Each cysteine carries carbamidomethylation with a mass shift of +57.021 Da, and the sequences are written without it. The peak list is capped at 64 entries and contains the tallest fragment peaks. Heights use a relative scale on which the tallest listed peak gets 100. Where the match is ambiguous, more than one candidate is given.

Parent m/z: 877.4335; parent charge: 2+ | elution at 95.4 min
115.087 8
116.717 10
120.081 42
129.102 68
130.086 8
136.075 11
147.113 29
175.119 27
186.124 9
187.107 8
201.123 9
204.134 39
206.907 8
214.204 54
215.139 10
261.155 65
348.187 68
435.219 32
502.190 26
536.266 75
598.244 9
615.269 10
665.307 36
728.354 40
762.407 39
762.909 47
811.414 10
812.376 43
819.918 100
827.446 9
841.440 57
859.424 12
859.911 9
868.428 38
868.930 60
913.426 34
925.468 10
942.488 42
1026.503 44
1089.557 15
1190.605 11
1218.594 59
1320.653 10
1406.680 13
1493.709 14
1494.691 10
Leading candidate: N[Deamidated]DRDLILTFETSSGGK
Match probability: 0.99
PTMs: deamidation on N1 | Elemental formula: C74H120N20O29 | Calculated mass: 1752.8530 Da | Matched intensity: 87% | Cleavages seen: 14 of 15 | Observed mass: 1752.852 Da
Peaks accounted for: 120.081 is F immonium | 129.102 is y(1)-18 | 130.086 is y(1)-17 | 147.113 is y(1) | 186.124 is y(2)-18 | 187.107 is y(2)-17 | 204.134 is y(2) | 215.139 is internal LT | 261.155 is y(3) | 348.187 is y(4) | 435.219 is y(5) | 502.190 is b(4) | 536.266 is y(6) | 598.244 is b(5)-17 | 615.269 is b(5) | 665.307 is y(7) | 728.354 is b(6) | 762.407 is y(14)^2 | 762.909 is y(14)^2 isotope | 812.376 is y(8) | 819.918 is y(15)^2 | 841.440 is b(7) | 868.428 is precursor-18^2 | 868.930 is precursor-18^2 isotope | 913.426 is y(9) | 925.468 is b(8)-17 | 942.488 is b(8) | 1026.503 is y(10) | 1089.557 is b(9) | 1190.605 is a(10) | 1218.594 is b(10) | 1406.680 is b(12) | 1493.709 is b(13)

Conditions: For digestion, trypsin was used. Instrument used: Q Exactive HF.